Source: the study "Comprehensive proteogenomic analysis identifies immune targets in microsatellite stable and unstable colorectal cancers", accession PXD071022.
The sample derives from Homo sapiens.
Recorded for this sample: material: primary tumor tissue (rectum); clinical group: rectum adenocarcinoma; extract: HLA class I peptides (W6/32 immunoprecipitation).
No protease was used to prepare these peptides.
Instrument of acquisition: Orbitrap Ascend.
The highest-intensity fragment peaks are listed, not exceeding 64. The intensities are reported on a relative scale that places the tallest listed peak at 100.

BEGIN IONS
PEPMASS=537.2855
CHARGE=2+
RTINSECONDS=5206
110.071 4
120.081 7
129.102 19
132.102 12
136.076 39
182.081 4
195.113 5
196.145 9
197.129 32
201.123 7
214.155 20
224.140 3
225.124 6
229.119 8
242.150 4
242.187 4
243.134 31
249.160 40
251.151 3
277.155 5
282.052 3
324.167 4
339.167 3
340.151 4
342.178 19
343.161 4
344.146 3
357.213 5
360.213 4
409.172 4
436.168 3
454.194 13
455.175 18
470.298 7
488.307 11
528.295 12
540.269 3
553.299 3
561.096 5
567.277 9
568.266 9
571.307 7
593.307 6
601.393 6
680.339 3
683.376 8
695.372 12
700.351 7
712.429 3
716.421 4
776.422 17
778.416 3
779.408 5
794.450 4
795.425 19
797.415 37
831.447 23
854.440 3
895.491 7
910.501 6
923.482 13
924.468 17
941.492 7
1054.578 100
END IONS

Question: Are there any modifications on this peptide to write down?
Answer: None to report.

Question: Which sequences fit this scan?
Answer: YLNDLIHSV (99%)

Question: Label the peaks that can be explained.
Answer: 110.071 (imm(H)); 136.076 (imm(Y)); 249.160 (a2+); 277.155 (b2+); 324.167 (y3-H2O+); 342.178 (y3+); 343.161 (int LND); 683.376 (y6+); 779.408 (y7-H2O+); 797.415 (y7+); 910.501 (y8+)
Likely also present: QLDDLKVEL/2 at m/z 536.80, with 132.102 (y1+); 242.150 (b2+); 360.213 (y3+); 488.307 (y4+); 601.393 (y5+); 716.421 (y6+); 831.447 (y7+); 941.492 (b8+)